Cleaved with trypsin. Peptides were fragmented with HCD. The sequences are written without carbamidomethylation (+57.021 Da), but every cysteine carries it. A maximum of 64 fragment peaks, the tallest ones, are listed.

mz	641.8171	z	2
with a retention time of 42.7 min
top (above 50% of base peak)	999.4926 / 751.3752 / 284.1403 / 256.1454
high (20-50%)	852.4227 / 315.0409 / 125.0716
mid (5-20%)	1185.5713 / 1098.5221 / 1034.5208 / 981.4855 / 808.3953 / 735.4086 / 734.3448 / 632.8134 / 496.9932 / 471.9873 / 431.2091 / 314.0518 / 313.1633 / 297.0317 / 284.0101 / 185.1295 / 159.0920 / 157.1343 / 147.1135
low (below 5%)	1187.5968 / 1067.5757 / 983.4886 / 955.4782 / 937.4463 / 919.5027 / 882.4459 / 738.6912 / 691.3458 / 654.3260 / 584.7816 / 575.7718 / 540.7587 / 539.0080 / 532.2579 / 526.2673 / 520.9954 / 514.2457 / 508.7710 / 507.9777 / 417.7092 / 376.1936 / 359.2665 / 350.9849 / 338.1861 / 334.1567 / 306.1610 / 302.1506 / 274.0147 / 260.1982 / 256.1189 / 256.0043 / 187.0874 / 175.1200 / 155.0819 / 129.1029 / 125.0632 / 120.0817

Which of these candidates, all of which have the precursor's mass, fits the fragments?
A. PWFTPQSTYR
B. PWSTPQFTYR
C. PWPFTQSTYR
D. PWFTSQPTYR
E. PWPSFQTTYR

Candidate A, PWFTPQSTYR.

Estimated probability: 99%
Explained peaks:
immonium F	120.08
immonium W	159.09
y1	175.12
a2	256.15
b2	284.14
internal WF-CO	306.16
internal WF	334.16
y2	338.19
y6++	376.19
y7-H2O++	417.71
b3	431.21
b4-H2O	514.25
y4	526.27
b4	532.26
y9-NH3++	584.78
p-H2O++	632.81
y5	654.33
y6-NH3	734.34
y6	751.38
y7	852.42
y8-H2O	981.49
y8	999.49
y9	1185.57